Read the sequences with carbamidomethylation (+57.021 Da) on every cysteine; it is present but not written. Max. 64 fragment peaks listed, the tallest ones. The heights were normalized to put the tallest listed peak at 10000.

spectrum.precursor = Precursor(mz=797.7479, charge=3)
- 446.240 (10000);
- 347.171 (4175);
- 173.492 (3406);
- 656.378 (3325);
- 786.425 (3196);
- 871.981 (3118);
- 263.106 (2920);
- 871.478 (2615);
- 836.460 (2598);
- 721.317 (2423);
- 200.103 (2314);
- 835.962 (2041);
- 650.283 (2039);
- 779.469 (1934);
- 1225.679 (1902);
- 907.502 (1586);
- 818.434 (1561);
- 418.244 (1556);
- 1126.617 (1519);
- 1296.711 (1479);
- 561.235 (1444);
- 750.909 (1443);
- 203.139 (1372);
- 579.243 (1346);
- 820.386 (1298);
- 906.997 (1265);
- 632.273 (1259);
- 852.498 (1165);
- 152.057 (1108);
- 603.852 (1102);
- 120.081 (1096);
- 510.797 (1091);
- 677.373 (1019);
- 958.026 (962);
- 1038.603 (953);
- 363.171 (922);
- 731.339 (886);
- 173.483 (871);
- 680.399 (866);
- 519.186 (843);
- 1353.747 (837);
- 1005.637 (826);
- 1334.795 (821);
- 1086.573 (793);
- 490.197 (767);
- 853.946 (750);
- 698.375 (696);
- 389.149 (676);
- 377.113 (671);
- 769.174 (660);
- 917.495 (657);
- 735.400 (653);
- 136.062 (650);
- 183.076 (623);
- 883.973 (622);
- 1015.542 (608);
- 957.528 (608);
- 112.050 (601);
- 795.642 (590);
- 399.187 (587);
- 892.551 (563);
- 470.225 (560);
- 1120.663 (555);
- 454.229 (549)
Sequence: AQFVPLPVSVSVEFAVAATDCIA (99%)
PTMs: only the fixed ones | Error: +1.1 ppm | Explained intensity: 43% | Cleavages seen: 13 of 22 | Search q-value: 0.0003 | Protein match: Alpha-2-HS-glycoprotein (AHSG, P12763) | Residues: 188-210 | Specificity: one end was not made by the enzyme
Explained peaks: 203.139 (y2) | 363.171 (y3) | 579.243 (y5) | 650.283 (y6) | 721.317 (y7) | 820.386 (y8) | 200.103 (b2) | 347.171 (b3) | 446.240 (b4) | 656.378 (b6) | 852.498 (b8) | 1038.603 (b10) | 1353.747 (b13) | 561.235 (y5-H2O) | 632.273 (y6-H2O) | 183.076 (b2-NH3) | 418.244 (a4) | 377.113 (int. TDC) | 389.149 (int. DCI) | 490.197 (int. TDCI) | 120.081 (Imm-F)

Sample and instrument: Sample from Homo sapiens. Sample conditions: strain: SH-SY5Y; material: conditioned culture medium (secretome); genotype: wild type; medium: serum-free RPMI. The proteins had been digested by trypsin. Setup: Orbitrap Fusion, HCD.